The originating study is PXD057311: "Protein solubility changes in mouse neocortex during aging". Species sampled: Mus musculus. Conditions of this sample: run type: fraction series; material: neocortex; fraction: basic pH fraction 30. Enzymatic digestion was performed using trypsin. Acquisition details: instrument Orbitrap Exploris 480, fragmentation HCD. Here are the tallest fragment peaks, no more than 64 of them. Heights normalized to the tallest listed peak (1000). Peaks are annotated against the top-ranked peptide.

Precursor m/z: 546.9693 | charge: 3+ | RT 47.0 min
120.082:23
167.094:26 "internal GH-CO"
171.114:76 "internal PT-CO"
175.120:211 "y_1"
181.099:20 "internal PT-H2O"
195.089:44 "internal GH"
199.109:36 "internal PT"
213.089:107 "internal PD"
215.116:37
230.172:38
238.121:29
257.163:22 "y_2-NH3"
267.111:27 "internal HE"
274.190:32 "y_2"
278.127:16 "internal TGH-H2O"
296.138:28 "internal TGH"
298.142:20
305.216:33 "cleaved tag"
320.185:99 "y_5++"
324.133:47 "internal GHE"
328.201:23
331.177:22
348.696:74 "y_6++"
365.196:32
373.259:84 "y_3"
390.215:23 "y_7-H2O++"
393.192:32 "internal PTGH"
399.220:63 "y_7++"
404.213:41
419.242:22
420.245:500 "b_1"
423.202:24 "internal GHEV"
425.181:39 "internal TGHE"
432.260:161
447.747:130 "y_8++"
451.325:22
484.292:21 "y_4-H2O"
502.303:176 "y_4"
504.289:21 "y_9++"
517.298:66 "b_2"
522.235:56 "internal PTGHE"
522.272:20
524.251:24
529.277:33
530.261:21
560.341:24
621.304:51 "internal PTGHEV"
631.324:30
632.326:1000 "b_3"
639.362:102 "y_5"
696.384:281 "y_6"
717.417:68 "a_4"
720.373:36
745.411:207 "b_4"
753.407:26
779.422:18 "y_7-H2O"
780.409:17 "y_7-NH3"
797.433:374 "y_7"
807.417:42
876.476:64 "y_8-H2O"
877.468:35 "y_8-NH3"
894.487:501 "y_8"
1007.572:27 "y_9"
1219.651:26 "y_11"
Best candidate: [TMTpro]-DPDLPTGHEVVR (99%)
Modified residues: a TMTpro tag on the N-terminus; Elemental formula: C65[13C]7H116N18[15N]2O23; Intensity explained: 87%; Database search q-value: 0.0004; Source protein: ATP-binding cassette sub-family A member 7 (Abca7, Q91V24); Residues: 1437-1448; Species: Mus musculus; Measured neutral mass: 1637.886 Da